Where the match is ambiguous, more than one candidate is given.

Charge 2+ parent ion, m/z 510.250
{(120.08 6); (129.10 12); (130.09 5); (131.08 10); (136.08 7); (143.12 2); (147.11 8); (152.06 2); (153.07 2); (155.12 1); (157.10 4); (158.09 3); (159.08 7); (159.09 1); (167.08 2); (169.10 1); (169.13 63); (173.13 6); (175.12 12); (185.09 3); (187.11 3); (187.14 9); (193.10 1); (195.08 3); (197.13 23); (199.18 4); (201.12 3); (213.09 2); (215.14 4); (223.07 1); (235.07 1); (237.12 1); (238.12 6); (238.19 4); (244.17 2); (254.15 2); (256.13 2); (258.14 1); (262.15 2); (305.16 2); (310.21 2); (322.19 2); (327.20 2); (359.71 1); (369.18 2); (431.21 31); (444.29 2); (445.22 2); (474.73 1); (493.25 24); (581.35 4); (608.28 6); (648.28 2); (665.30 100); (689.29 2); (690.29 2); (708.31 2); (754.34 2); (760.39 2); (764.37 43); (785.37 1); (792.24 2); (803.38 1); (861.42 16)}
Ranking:
  ASPVGDGNFR (almost certain, 99%)
PTMs: none
Monoisotopic mass: 1018.4832 Da
Cleavages seen: 8 of 9
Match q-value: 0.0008
Protein match: C2 domain-containing protein 5 (C2CD5, Q86YS7)
Order not shown by the fragments: G7-N8
Peaks accounted for: {"y6": 665.30, "PV-CO internal": 169.13, "y7": 764.37, "y8^2+": 431.21, "y4": 493.25, "PV internal": 197.13, "y8": 861.42, "y1": 175.12, "VG-CO internal": 129.10, "a2": 131.08, "b2": 159.08, "F immonium": 120.08, "b3-H2O": 238.12, "y5": 608.28, "VG internal": 157.10, "SP internal": 185.09, "y1-NH3": 158.09, "b3": 256.13, "SP-H2O internal": 167.08, "PVGD internal": 369.18, "PVG internal": 254.15, "y2-NH3": 305.16, "y2": 322.19, "y6-NH3": 648.28, "y9^2+": 474.73}

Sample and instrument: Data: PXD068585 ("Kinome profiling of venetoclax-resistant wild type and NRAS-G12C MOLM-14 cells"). The sample under study is from Homo sapiens. The study asks how acute myeloid leukemia cells become resistant to venetoclax and gilteritinib, with RAS pathway stimulation as the suspected cause. Kinome profiling by multiplexed kinase inhibitor bead enrichment compared MOLM-14 cells with wild type or G12C-mutant NRAS, either treatment-naive or venetoclax resistant. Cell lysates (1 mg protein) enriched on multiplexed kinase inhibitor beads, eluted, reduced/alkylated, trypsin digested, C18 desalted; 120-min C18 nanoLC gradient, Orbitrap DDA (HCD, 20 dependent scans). The sample: strain: MOLM-14; material: cells; genotype: NRAS G12C; extract: multiplexed kinase inhibitor bead enrichment. Protease for the digest: trypsin. Spectra were recorded on Q Exactive HF using HCD fragmentation.